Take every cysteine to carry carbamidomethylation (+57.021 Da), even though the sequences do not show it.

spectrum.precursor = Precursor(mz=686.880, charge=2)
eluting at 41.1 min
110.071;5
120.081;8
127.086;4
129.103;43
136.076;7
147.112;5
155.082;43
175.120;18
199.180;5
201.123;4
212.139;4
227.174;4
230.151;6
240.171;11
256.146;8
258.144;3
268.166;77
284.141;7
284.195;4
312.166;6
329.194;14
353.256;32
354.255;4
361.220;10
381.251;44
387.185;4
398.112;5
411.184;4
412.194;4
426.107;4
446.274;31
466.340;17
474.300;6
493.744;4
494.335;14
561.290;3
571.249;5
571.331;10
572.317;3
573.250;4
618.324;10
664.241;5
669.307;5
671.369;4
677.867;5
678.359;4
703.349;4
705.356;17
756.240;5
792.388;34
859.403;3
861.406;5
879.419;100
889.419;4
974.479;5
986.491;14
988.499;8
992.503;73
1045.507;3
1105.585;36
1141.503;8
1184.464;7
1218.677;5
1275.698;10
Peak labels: 879.419 y9; 268.166 b3; 992.503 y10; 381.251 b4; 155.082 b2; 1105.585 y11; 792.388 y8; 353.256 a4; 446.274 y4; 175.120 y1; 705.356 y7; 466.340 a5; 494.335 b5; 240.171 a3; 618.324 y6; 1275.698 y13; 861.406 y9-H2O; 1218.677 y12; 677.867 precursor-H2O^2; 199.180 internal-LL-CO; 678.359 precursor-NH3^2; 201.123 internal-LS; 227.174 internal-LL; 127.086 a2
Match: PGLLLSSSGDGTLR
Probability: 99%
Alternative assignments: n/a
PTMs: none
Chemical formula: C58H101N17O21
From protein: tRNA (guanine-N(7)-)-methyltransferase non-catalytic subunit WDR4 (WDR4, P57081)
Taxon: Homo sapiens

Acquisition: The sample was sourced from Homo sapiens. Fragmentation technique: HCD.